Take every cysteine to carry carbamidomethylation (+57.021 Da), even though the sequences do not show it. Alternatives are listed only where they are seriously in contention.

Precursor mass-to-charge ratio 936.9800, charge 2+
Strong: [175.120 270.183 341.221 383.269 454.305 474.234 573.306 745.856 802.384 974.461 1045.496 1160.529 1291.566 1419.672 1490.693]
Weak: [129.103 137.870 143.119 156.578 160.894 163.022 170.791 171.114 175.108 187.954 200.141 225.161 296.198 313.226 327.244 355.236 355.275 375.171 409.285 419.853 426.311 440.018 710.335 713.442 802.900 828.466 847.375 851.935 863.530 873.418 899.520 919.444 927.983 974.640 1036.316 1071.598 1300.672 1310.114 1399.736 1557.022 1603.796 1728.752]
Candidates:
1) GLVIAKMDATANDVPSDR | 0.90
Modifications: none
Monoisotopic mass: 1871.9411 Da
Share of listed intensity explained: 85%
Bond coverage: 13 of 17
Source protein: Protein disulfide-isomerase A4 (PDIA4, P13667)
Position in protein: 577-594
Taxon: Homo sapiens
Neutral mass: 1871.945 Da
Interpreted peaks: 143.119 a2, 171.114 b2, 175.120 y1, 200.141 int(AK), 270.183 b3, 313.226 int(IAK), 355.275 a4, 375.171 int(KMD), 383.269 b4, 426.311 a5, 454.305 b5, 474.234 y4, 573.306 y5, 710.335 y13^2+, 713.442 b7, 745.856 y14^2+, 802.384 y7, 828.466 b8, 851.935 y16^2+, 873.418 y8, 899.520 b9, 927.983 precursor-H2O^2+, 974.461 y9, 1045.496 y10, 1071.598 b11, 1160.529 y11, 1291.566 y12, 1300.672 b13, 1399.736 b14, 1419.672 y13, 1490.693 y14, 1603.796 y15

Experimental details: Organism: Homo sapiens. Peptides were generated by digestion with trypsin. The peptide ions were fragmented by HCD.